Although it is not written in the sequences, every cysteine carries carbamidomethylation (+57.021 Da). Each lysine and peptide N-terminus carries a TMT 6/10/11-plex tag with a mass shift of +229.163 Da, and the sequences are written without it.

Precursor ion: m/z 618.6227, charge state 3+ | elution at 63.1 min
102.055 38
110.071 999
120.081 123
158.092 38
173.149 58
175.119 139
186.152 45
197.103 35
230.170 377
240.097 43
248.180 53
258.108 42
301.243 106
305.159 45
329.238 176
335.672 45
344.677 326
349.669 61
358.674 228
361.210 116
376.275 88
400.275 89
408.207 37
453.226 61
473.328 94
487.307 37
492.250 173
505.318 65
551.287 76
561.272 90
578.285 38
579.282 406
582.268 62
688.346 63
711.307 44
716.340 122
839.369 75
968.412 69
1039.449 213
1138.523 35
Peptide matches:
- MMSHVAEQEEMFR (secure, 99%)
Precursor error: -0.6 ppm; Bond coverage: 11 of 12; Protein: Inter-alpha-trypsin inhibitor heavy chain H4 (ITIH4, Q3T052); Species: Bos taurus; Measured neutral mass: 1852.846 Da; Cleavage: one end was not made by the enzyme
Identified fragments:
E immonium 102.055
H immonium 110.071
F immonium 120.081
y1-NH3 158.092
y1 175.119
intact tag 230.170
internal EQ-H2O 240.097
internal EQ 258.108
y2-NH3 305.159
b4-H2O++ 349.669
b4++ 358.674
b1 361.210
b5++ 408.207
y3 453.226
b2 492.250
a3 551.287
b3-H2O 561.272
b3 579.282
y4 582.268
a4 688.346
y5 711.307
b4 716.340
y6 839.369
y7 968.412
y8 1039.449
y9 1138.523

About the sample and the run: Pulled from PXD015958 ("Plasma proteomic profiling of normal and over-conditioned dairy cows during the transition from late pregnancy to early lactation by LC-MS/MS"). Sample: Bos taurus. Sample details: strain: Holstein; material: blood plasma. The proteins underwent trypsin digestion. The measurements were made on Q Exactive Plus.